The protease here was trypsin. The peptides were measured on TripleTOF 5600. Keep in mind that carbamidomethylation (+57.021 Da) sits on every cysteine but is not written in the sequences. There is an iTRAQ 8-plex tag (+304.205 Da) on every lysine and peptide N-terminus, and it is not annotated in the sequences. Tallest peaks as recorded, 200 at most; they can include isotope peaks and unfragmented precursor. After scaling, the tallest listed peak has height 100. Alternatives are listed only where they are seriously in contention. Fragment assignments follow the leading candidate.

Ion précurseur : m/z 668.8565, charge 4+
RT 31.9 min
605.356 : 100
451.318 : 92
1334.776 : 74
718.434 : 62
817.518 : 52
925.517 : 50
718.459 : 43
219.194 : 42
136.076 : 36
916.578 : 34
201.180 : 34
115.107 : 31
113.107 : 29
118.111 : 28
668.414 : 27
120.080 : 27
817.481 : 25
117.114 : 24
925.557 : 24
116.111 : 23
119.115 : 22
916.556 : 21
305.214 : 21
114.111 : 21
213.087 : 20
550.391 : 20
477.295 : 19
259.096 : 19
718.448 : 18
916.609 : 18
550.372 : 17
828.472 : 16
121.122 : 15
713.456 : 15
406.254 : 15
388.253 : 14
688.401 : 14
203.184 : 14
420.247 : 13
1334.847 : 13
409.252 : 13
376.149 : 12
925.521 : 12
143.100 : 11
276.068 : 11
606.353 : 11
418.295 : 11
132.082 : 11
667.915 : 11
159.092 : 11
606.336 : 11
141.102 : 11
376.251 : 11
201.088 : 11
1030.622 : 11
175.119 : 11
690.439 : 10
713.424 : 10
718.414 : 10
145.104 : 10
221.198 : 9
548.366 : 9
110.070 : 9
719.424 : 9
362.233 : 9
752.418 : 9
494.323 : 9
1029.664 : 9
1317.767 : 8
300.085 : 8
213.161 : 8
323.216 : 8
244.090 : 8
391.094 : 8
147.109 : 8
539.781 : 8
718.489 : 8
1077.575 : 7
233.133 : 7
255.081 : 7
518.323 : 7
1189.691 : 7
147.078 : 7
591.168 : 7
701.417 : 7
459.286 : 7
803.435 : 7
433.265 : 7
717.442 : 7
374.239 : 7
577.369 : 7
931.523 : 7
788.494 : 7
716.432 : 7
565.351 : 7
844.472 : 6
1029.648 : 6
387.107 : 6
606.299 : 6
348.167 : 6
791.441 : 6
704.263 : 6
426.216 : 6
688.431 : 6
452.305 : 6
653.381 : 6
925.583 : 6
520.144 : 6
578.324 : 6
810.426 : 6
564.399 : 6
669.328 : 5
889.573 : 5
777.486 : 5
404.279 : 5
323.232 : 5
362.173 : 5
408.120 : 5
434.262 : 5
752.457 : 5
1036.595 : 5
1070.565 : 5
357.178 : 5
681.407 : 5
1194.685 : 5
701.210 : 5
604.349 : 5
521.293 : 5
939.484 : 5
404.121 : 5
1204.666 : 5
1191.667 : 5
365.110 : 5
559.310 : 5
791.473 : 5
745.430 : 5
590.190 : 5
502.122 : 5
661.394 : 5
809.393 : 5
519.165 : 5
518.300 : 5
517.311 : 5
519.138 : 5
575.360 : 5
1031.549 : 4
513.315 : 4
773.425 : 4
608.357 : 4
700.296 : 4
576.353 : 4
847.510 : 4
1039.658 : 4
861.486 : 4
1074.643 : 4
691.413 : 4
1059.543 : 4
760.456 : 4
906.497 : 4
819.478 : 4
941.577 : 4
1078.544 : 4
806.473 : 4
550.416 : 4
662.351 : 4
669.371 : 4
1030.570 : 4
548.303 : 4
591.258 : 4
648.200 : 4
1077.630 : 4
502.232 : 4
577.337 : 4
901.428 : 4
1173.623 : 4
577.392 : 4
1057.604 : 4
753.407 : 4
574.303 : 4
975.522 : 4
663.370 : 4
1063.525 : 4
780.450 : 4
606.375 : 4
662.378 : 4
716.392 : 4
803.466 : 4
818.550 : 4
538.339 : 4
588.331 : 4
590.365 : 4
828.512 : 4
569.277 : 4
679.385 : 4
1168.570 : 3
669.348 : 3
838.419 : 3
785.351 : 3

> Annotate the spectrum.
451.318 y1 +K; 550.391 y2 +V; 713.456 y3 +Y; 828.472 y4 +D; 925.521 y5 +P; 406.254 b1 +T; 477.295 b2 +A; 605.356 b3 +Q; 718.434 b4 +L; 817.518 b5 +V; 916.578 b6 +V; 1029.664 b7 +L; 518.300 y6-H2O²⁺; 459.286 b2-H2O; 588.331 b3-NH3; 701.417 b4-NH3; 577.369 a3; 376.149 internal PDY; 391.094 internal DCD; 404.121 internal CDQ; 136.076 imm. Y; 305.214 tag ion; 113.107 tag reporter; 114.111 tag reporter; 115.107 tag reporter; 116.111 tag reporter; 117.114 tag reporter; 118.111 tag reporter; 119.115 tag reporter; 121.122 tag reporter

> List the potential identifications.
TAQLVVLAEDCDQPDYVK
Confidence: 0.99
Other candidates: -

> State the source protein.
EH domain-containing protein (Ahy_A03g013662, A0A445DVX2), residues 226 to 243 (shared; other genes: 4).

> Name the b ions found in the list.
b1, b2, b3, b4, b5, b6 and b7.

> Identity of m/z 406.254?
The annotation at m/z 406.254 is b1, which stands for the first residue (T), charge 1+.